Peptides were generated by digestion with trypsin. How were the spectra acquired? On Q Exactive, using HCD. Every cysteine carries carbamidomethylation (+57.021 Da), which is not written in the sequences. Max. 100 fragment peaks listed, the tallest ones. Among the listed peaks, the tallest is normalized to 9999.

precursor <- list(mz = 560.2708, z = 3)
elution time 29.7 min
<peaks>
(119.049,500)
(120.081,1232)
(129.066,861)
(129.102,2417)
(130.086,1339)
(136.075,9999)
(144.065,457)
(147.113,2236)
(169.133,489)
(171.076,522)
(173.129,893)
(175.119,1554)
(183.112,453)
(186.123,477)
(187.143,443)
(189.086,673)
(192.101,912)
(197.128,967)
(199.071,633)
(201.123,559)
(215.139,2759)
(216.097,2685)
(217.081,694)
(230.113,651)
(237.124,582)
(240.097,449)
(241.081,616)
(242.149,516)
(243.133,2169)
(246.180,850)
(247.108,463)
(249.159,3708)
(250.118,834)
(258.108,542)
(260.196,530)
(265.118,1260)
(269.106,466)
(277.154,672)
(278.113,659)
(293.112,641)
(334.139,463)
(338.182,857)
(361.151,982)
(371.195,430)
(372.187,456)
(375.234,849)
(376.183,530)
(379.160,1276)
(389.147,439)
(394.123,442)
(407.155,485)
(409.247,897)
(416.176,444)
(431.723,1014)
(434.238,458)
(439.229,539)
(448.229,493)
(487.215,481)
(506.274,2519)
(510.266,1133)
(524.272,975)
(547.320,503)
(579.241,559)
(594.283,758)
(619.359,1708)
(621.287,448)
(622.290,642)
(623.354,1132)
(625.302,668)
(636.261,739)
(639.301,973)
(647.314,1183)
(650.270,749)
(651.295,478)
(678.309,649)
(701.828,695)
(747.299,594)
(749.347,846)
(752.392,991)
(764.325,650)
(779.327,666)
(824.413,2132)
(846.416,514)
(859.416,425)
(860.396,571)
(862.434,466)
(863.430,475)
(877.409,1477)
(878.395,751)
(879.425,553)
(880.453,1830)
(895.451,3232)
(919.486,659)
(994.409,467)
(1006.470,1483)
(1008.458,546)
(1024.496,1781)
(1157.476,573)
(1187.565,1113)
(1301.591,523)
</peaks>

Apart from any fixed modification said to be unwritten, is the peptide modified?
No.

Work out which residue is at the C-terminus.
Lysine, written K.

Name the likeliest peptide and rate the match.
1) IYTNYEAGKDDYVK | very high

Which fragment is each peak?
147.113	y_1
246.180	y_2
409.247	y_3
524.272	y_4
639.301	y_5
824.413	y_7
895.451	y_8
448.229	y_8^2
1024.496	y_9
1187.565	y_10
594.283	y_10^2
1301.591	y_11
701.828	y_12^2
277.154	b_2
129.102	y_1-18
130.086	y_1-17
621.287	y_5-18
439.229	y_8-18^2
249.159	a_2
240.097	internal EAG-18
258.108	internal EAG
361.151	internal YTN-18
372.187	internal AGKD
379.160	internal YTN
389.147	internal NYE-18
394.123	internal DDY
407.155	internal NYE
416.176	internal GKDD
136.075	imm. Y

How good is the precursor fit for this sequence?
We calculate m/z 560.2701, so the error is +1.2 ppm.

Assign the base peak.
The ion at m/z 136.075 is imm. Y, corresponding to the immonium ion of tyrosine.

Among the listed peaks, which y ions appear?
y1, y2, y3, y4, y5, y7, y8, y9, y10, y11 and y12.